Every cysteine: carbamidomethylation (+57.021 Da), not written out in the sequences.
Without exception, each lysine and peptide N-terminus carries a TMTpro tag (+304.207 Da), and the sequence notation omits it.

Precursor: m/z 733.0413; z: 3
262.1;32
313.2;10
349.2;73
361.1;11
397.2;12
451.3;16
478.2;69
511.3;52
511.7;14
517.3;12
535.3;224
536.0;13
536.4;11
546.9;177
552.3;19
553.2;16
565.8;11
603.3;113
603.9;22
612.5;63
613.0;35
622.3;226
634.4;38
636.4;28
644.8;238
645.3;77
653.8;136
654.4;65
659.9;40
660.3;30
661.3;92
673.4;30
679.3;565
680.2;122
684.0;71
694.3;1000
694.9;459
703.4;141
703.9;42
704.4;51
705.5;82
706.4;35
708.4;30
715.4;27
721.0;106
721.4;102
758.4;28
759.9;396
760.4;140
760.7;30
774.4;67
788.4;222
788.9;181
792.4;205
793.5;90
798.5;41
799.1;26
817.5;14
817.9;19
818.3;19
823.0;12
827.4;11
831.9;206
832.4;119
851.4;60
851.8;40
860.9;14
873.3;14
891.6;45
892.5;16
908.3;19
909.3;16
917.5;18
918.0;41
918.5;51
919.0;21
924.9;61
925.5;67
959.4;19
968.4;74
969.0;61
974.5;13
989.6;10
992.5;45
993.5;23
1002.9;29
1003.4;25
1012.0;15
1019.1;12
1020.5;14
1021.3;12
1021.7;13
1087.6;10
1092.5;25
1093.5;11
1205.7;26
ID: ACDAADLALTVLGSGESSR [99%]
Formula: C84[13C]7H154N24[15N]2O34S
Monoisotopic mass: 2196.1017 Da
Precursor mass error: +0.2 ppm
Share of listed intensity explained: 40%
Cleavages seen: 10 of 18
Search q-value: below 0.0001
Source protein: Zinc protease (KY5_5973, A0A291QH06)
Residues: 276-294
Organism: Streptomyces formicae
Assignments: 679.3 [y7] | 759.9 [b12^2] | 622.3 [y6] | 535.3 [y5] | 788.4 [b13^2] | 792.4 [y8] | 546.9 [b8^2] | 653.8 [b10^2] | 680.2 [y7 isotope] | 832.4 [b14^2] | 603.3 [b9^2] | 661.3 [y7-H2O] | 349.2 [y3] | 478.2 [y4] | 851.4 [b15-H2O^2] | 891.6 [y9] | 992.5 [y10] | 262.1 [y2] | 1205.7 [b9] | 1092.5 [b8] | 892.5 [y9 isotope] | 1093.5 [b8 isotope]

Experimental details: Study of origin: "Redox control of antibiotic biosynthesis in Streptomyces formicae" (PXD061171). Sample from Streptomyces formicae. Sample conditions: material: whole-cell biomass; medium: SFM agar; time: 5 days growth. The protease used was trypsin. Mass spectrometer: Orbitrap Eclipse. Fragmentation method: CID. Fragment masses are of low resolution, good to about 0.5 m/z.